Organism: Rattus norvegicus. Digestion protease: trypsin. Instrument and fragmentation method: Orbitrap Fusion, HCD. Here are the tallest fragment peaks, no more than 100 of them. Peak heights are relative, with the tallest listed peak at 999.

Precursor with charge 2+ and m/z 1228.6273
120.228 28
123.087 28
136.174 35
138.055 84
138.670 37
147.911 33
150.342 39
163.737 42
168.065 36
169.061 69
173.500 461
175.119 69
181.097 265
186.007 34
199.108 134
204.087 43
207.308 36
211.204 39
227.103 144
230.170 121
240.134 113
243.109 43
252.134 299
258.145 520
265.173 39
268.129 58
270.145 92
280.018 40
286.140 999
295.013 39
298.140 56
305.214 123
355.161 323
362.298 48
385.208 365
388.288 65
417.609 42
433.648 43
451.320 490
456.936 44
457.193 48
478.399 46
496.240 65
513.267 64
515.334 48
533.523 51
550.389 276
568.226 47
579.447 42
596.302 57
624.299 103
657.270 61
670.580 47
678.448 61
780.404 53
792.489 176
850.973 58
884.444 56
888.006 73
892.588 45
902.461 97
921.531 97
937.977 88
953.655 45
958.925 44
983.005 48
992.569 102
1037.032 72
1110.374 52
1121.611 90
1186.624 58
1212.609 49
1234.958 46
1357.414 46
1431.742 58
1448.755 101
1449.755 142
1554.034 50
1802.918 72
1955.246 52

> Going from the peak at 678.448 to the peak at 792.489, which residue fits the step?
The step is 114.041; asparagine (N) has residue mass 114.043 and matches it.

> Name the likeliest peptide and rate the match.
(ac)-SGVVPTAPEQPTEEAENQVK(tmtpro)
Posterior probability: 0.99

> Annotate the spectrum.
b2-H2O+ (169.06) | PT-H2O internal (181.10) | PT internal (199.11) | PE internal (227.10) | NQ internal (243.11) | PTA-H2O internal (252.13) | a3+ (258.15) | b3-H2O+ (268.13) | PTA internal (270.15) | b3+ (286.14) | APE internal (298.14) | cleaved tag (305.21) | PEQ internal (355.16) | b4+ (385.21) | y1+ (451.32) | PTEE internal (457.19) | PTAPE internal (496.24) | y2+ (550.39) | PTAPEQ internal (624.30) | PTEEAE internal (657.27) | y3+ (678.45) | y11-NH3++ (780.40) | y4+ (792.49) | y5+ (921.53) | y6+ (992.57) | y7+ (1121.61) | y10+ (1448.76) | y10+ isotope (1449.76) | y13+ (1802.92)

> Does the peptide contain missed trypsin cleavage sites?
No missed sites.

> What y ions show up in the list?
y1, y2, y3, y4, y5, y6, y7, y10 and y13.